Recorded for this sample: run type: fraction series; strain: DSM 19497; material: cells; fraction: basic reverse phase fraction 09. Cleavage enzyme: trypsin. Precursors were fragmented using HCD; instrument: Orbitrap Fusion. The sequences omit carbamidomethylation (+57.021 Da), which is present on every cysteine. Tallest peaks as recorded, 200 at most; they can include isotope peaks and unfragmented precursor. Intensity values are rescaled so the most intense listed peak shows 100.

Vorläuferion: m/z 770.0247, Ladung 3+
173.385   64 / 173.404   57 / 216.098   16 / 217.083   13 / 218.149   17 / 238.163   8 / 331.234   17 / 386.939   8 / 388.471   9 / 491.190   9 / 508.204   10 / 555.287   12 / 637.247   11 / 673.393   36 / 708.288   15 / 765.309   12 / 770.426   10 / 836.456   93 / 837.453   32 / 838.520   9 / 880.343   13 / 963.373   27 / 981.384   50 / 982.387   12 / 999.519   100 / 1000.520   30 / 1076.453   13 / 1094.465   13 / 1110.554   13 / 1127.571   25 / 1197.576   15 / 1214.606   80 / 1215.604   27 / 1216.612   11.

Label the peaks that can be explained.
internal SQ (216.098), b2 (217.083), y2 (218.149), y3 (331.234), b5 (508.204), y9-H2O++ (555.287), b6 (637.247), y6 (673.393), b7 (708.288), b8 (765.309), y7 (836.456), y7 isotope (837.453), b9 (880.343), b10-H2O (963.373), b10 (981.384), b10 isotope (982.387), y8 (999.519), y8 isotope (1000.520), b11-H2O (1076.453), b11 (1094.465), y9-NH3 (1110.554), y9 (1127.571), y10-NH3 (1197.576), y10 (1214.606), y10 isotope (1215.604), y10 2nd isotope (1216.612)

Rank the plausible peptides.
TDAGYEAGDTISQYYDNLIAK (high)

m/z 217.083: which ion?
The peak at m/z 217.083 is b2: the first 2 residues (TD), charge 1+.

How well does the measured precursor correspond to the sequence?
The mass error is -0.9 ppm, as the calculated m/z is 770.0254.

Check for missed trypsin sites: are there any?
Missed cleavages: none.

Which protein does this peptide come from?
biotin carboxylase (accA1, A0A0D8FYI1), residues 368 to 388.